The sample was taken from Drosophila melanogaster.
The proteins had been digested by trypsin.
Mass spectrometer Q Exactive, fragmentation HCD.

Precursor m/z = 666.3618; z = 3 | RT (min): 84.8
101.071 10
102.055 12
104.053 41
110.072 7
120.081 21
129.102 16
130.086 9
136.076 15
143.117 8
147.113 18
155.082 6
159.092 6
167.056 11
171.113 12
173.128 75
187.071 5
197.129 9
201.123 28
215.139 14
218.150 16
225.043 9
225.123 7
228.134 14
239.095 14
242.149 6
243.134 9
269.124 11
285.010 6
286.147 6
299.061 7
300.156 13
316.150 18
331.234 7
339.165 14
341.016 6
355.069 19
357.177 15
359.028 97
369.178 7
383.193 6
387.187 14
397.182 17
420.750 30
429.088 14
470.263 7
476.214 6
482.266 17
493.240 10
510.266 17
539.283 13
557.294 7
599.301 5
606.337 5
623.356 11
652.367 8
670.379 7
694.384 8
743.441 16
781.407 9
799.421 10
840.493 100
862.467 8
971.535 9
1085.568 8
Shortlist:
#1 TVDALGLELNMPGNQLLAK, probability 0.99
Theoretical neutral mass: 1996.0663 Da
Precursor mass error: -1.4 ppm
Matched intensity: 70%
Bonds covered: 13 of 18
Source protein: RNA cytidine acetyltransferase (l(1)G0020, Q9W3C1)
Taxon: Drosophila melanogaster
Precursor neutral mass: 1996.064 Da
Fragment assignments: 147.113: y1, 218.150: y2, 331.234: y3, 743.441: y7, 840.493: y8, 420.750: y8 2+, 971.535: y9, 1085.568: y10, 201.123: b2, 316.150: b3, 387.187: b4, 557.294: b6, 670.379: b7, 799.421: b8, 129.102: y1-H2O, 130.086: y1-NH3, 369.178: b4-H2O, 482.266: b5-H2O, 539.283: b6-H2O, 652.367: b7-H2O, 781.407: b8-H2O, 173.128: a2, 143.117: internal LG-CO, 155.082: internal PG, 171.113: internal LG, 187.071: internal DA, 215.139: internal LE-CO, 225.123: internal LE-H2O, 228.134: internal LN, 242.149: internal QL, 243.134: internal LE, 269.124: internal PGN, 300.156: internal DAL, 339.165: internal ELN-H2O, 357.177: internal ELN, 397.182: internal PGNQ, 470.263: internal LELN, 510.266: internal PGNQL, 623.356: internal PGNQLL, 101.071: imm Q, 102.055: imm E, 104.053: imm M